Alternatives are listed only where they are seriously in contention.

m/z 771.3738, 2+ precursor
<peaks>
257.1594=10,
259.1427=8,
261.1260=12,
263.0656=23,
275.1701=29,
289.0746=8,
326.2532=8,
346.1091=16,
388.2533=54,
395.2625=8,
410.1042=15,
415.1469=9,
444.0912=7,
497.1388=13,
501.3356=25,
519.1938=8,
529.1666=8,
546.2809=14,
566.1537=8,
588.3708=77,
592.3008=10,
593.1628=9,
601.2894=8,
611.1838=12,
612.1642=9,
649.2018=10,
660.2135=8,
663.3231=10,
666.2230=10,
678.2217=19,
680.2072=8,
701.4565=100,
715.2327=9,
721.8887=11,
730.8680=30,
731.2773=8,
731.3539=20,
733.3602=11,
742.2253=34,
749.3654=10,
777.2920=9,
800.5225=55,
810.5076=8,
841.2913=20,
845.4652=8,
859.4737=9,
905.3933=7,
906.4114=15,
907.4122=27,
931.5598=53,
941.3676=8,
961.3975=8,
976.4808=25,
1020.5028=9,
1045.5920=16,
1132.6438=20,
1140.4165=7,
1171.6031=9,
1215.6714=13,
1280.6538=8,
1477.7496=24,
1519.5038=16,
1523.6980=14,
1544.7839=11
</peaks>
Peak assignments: y2 (275.17), y3 (388.25), y4 (501.34), y5 (588.37), y6 (701.46), y7 (800.52), y8 (931.56), y9 (1045.59), y10 (1132.64), b2 (263.07), b3 (410.10), b4 (497.14), b5 (611.18), b6 (742.23), b7 (841.29), y2-H2O (257.16), y11-CH4SO (1215.67), b3-CH4SO (346.11), b5-H2O (593.16), b6-CH4SO (678.22), b7-CH4SO (777.29)
First choice: M(+15.99)DM(+15.99)SNMVLSLIQK
Certainty: almost certain
Precursor error: +2.0 ppm
Explained intensity: 56%
Cleavages seen: 10 of 12

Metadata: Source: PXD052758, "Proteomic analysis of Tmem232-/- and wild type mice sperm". The sample was prepared from Mus musculus. Enzyme used for proteolysis: trypsin. Note that the instrument was timsTOF Pro. Processing: isotope clusters collapsed and converted to charge 1; other peaks left as measured.